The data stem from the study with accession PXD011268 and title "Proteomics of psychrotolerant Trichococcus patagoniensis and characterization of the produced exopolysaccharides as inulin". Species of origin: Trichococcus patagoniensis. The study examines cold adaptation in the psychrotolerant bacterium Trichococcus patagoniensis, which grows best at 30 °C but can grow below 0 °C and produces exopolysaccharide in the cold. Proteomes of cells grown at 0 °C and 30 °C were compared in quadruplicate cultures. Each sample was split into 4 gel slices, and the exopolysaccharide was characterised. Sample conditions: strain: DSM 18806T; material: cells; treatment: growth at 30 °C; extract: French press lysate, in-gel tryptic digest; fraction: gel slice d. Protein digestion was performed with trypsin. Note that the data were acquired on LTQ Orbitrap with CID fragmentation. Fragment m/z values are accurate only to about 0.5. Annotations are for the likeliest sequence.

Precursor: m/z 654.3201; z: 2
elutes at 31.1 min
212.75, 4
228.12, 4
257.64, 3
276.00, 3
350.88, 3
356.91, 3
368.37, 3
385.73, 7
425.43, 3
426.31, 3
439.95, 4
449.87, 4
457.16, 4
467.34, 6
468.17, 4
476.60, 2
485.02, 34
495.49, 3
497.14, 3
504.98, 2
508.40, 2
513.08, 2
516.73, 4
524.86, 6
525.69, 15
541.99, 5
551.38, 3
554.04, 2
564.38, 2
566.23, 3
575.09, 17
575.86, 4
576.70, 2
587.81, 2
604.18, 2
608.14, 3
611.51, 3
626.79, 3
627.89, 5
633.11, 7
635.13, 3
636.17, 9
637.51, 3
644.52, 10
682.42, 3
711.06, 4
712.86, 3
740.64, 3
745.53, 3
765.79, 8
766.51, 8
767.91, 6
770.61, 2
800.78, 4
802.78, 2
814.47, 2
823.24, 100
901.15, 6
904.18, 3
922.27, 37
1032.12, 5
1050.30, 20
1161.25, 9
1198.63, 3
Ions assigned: {"276.00": "y2+", "457.16": "a5+", "485.02": "b5+", "525.69": "y9++", "541.99": "b6+", "554.04": "y4+", "575.09": "y10++", "633.11": "y5-H2O+", "823.24": "y7+", "901.15": "b9+", "904.18": "y8-H2O+", "922.27": "y8+", "1050.30": "y9+", "1161.25": "b11+"}
What it could be:
1) SAVQVGDPFMEK (confidence 0.99)
PTMs: none | Molecular formula: C57H90N14O19S | Calculated monoisotopic mass: 1306.6227 Da | Mass error: +2.2 ppm | Matched intensity: 58% | Cleavages seen: 9 of 11 | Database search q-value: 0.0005 | Source protein: Phosphoribosylformylglycinamidine synthase subunit PurL (purL, A0A2T5IIH5) | Neutral mass: 1306.626 Da | Residues whose order the peaks leave open: S1-A2, D7-P8